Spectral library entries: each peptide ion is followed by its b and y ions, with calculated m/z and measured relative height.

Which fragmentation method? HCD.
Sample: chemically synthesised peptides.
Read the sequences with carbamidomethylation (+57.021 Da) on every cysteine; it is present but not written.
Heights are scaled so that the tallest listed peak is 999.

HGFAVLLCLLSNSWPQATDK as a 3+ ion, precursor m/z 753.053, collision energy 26
147.113 133 y1
262.140 102 y2
313.176 29 b6(2+)
330.172 39 y6(2+)
363.187 151 y3
369.719 49 b7(2+)
434.225 143 y4
449.734 231 b8(2+)
506.276 162 b9(2+)
512.262 160 b5
562.818 104 b10(2+)
567.265 33 y10(2+)
606.334 44 b11(2+)
623.807 44 y11(2+)
625.346 230 b6
659.336 999 y6
663.355 38 b12(2+)
706.871 180 b13(2+)
738.430 274 b7
845.415 271 y7
848.437 45 b15(2+)
898.460 351 b8
932.447 293 y8
958.501 135 y17(2+)
1011.544 298 b9
1046.490 185 y9
1124.629 103 b10
1133.522 370 y10
1246.606 108 y11

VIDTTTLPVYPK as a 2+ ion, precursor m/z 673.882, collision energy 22
147.113 22 y1
213.160 559 b2
244.166 286 y2
328.187 216 b3
407.229 111 y3
429.234 145 b4
506.297 11 y4
530.282 91 b5
567.806 29 y10(2+)
603.350 503 y5
624.348 35 y11(2+)
631.330 78 b6
716.434 215 y6
744.414 115 b7
817.482 393 y7
918.529 276 y8
940.535 19 b9
1019.577 197 y9
1103.598 46 b10
1134.604 999 y10
1247.688 24 y11

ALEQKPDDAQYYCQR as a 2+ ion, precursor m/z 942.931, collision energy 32
175.119 33 y1
185.128 198 b2
314.171 109 b3
442.230 72 b4
463.208 61 y3
570.325 19 b5
626.271 64 y4
658.272 18 y10(2+)
722.320 72 y11(2+)
786.349 29 y12(2+)
789.335 56 y5
917.393 34 y6
988.431 171 y7
1103.458 112 y8
1218.484 46 y9
1315.537 999 y10
1443.632 74 y11

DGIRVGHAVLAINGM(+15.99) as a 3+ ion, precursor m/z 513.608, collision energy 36
166.053 441 y1
173.056 5 b2
223.075 264 y2
286.140 11 b3
337.118 25 y3
368.198 732 b7(2+)
403.717 999 b8(2+)
442.241 26 b4
453.251 818 b9(2+)
509.793 646 b10(2+)
521.239 5 y5
541.309 12 b5
545.312 559 b11(2+)
598.331 52 b6
601.854 45 b12(2+)
658.875 12 b13(2+)
687.386 27 b14(2+)
735.390 63 b7
806.427 48 b8
905.495 38 b9
1018.579 13 b10
1089.616 29 b11